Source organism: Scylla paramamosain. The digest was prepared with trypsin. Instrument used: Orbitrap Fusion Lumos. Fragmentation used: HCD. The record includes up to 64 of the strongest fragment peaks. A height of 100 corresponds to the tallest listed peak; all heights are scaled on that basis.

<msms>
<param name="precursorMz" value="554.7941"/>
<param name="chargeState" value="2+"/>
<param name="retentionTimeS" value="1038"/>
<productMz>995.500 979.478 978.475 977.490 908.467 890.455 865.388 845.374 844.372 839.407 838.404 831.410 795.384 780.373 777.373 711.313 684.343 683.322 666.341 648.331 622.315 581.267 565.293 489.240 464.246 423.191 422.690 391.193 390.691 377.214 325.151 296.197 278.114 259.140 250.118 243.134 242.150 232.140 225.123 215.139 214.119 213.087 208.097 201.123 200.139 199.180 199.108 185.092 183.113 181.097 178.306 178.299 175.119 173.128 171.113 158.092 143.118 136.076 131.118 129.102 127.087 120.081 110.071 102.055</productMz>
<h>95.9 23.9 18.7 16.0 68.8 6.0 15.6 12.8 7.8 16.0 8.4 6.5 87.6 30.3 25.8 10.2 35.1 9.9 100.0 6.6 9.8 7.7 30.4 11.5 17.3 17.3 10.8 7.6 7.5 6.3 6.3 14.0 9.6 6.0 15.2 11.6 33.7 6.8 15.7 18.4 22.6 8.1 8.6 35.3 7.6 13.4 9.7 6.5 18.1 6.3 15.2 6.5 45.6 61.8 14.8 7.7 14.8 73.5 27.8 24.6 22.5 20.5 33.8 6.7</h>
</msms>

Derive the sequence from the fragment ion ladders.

A neutral mass of 1107.574 Da follows from the precursor at m/z 554.7941 with charge 2+.

Here is the y series, read from the C-terminus and starting from water plus a proton (19.018):
y1 175.119: +156.101 = R
y3 377.214: +202.095 = possibly A + M, or C + V, or T + T
y4 464.246: +87.032 = S
y5 565.293: +101.047 = T
y6 666.341: +101.048 = T
y7 795.384: +129.043 = E
y8 908.467: +113.083 = L/I
y9 995.500: +87.033 = S
Taking the last y ion from MH+ leaves 113.08 = L/I

What the steps support is LSLETTS(202.095 Da)R; they leave the rest open. Leu and Ile weigh the same, so both are written L.

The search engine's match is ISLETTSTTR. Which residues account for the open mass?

Gap 202.095 -> TT (202.095)
Whole peptide: calculated 1107.577 Da, measured 1107.574.

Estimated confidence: 99%
Peaks accounted for: 666.341 y6+ | 995.500 y9+ | 795.384 y7+ | 908.467 y8+ | 173.128 a2+ | 175.119 y1+ | 201.123 b2+ | 565.293 y5+ | 777.373 y7-H2O+ | 978.475 y9-NH3+ | 215.139 internal LE-CO | 183.113 b2-H2O+ | 464.246 y4+ | 977.490 y9-H2O+ | 225.123 internal LE-H2O | 296.197 b3-H2O+ | 243.134 internal LE | 158.092 y1-NH3+ | 102.055 Imm-E | 648.331 y6-H2O+ | 377.214 y3+ | 890.455 y8-H2O+ | 259.140 y2-NH3+